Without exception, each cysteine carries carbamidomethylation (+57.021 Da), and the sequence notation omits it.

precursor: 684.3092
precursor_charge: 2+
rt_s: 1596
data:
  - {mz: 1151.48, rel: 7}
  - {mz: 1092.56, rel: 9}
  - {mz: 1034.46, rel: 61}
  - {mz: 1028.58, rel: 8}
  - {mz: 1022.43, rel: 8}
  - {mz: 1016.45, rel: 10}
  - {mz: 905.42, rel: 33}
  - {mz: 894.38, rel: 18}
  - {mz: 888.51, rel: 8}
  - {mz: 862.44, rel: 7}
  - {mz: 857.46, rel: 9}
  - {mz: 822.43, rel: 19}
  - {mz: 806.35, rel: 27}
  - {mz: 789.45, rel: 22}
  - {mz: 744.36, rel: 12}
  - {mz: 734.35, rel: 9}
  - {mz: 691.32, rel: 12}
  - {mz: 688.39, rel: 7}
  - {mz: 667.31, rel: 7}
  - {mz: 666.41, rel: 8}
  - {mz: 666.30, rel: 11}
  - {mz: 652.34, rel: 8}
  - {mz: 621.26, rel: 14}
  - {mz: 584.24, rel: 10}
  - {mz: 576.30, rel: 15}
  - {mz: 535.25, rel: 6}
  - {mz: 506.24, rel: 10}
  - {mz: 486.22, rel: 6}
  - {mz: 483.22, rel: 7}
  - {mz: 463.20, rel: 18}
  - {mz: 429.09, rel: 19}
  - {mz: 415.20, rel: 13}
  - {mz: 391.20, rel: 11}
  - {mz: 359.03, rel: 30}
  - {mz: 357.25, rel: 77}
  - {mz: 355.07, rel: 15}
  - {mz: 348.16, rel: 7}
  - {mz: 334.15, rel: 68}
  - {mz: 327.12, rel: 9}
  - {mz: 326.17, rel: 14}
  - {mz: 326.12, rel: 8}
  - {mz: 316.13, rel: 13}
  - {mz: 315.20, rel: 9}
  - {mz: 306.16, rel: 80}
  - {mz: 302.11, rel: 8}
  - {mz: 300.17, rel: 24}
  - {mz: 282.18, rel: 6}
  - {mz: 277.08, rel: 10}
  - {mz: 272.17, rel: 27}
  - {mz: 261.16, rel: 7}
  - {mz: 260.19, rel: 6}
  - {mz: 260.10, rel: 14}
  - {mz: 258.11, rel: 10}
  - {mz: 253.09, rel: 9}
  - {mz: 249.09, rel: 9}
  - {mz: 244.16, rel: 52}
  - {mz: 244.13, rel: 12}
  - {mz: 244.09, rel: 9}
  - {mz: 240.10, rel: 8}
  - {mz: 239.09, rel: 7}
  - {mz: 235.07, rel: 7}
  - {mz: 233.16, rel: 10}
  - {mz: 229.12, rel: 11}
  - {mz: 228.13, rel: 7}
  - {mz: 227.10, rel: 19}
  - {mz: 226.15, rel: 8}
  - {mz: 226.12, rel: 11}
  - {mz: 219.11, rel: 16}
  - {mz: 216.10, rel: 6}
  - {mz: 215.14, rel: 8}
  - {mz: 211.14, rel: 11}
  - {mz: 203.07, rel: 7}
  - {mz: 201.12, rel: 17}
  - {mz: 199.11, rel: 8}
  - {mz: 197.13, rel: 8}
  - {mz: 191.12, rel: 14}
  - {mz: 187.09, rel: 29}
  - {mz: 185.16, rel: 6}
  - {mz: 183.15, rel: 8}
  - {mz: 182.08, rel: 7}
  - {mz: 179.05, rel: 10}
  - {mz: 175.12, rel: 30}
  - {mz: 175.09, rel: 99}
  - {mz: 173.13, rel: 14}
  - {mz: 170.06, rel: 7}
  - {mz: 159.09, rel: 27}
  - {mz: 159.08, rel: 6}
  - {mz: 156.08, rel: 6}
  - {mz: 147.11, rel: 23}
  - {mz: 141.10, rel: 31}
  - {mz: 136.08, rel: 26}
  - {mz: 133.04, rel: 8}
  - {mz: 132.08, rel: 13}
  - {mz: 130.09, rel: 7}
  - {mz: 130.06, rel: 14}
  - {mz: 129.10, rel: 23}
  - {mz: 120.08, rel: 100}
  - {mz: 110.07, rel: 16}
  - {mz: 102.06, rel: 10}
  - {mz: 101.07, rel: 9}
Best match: FWEVDDSSSAPK
How sure: 99%
Modifications: none; Chemical formula: C61H86N14O22; Error: -0.2 ppm; Explained intensity: 35%; Precursor neutral mass: 1366.604 Da; Residues the ladder does not order: F1-W2
Peak assignments: Imm-E (102.06), Imm-F (120.08), y1-H2O+ (129.10), y1-NH3+ (130.09), y1+ (147.11), Imm-W (159.09), y2-H2O+ (226.15), y2+ (244.16), a2+ (306.16), y3+ (315.20), b2+ (334.15), WEV internal (415.20), b3+ (463.20), y6+ (576.30), y7+ (691.32), y8+ (806.35), y9+ (905.42), y10-H2O+ (1016.45), y10+ (1034.46)

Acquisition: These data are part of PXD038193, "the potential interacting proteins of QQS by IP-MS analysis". The specimen is from Arabidopsis thaliana. Enzyme used for proteolysis: trypsin. Fragmentation by HCD; spectra measured on LTQ.